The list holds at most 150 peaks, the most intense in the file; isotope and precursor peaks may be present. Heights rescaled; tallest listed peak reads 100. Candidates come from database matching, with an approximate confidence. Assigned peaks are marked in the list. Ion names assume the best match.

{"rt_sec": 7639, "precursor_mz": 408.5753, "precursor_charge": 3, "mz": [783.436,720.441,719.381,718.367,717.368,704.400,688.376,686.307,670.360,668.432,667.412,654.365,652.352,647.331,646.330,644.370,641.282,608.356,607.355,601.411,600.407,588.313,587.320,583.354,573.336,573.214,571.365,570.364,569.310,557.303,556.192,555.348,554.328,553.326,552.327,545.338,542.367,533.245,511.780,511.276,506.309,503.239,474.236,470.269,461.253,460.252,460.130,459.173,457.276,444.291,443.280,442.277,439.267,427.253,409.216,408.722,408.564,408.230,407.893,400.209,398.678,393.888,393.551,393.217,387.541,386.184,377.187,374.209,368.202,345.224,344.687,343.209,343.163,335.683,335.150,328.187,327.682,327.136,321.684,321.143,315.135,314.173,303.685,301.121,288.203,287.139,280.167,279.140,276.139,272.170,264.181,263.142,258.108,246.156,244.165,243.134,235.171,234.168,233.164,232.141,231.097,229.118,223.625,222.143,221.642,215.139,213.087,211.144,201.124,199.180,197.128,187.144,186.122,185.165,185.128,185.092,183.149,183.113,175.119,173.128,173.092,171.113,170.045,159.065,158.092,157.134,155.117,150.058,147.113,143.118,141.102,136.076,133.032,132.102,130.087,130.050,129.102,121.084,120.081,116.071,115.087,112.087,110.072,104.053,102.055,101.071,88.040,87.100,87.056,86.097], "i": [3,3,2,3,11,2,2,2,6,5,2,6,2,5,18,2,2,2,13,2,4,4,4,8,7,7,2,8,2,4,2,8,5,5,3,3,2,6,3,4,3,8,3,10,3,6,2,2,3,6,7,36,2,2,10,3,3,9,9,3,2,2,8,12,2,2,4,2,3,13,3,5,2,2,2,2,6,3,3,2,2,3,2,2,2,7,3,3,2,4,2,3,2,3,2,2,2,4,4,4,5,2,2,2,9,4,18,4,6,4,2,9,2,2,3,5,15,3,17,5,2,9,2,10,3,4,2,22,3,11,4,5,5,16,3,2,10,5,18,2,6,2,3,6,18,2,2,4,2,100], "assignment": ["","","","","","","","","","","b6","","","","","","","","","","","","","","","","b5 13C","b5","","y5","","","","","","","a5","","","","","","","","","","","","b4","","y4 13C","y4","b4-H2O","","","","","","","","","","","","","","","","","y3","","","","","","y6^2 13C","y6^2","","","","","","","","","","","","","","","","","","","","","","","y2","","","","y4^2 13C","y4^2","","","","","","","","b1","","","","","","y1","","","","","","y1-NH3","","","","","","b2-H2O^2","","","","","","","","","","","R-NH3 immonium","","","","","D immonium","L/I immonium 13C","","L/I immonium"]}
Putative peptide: (cam)-KLASLPDPLGR (prob. 0.35); else K(cam)LASLPDPLGR (prob. 0.30)
The doubt is over which residue is modified.
Measured neutral mass: 1222.704 Da

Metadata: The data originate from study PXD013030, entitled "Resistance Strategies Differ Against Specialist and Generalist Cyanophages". Sample conditions: organism: Synechococcus; treatment: uninfected. Peptides were generated by digestion with trypsin. Instrument and fragmentation method: Q Exactive, HCD.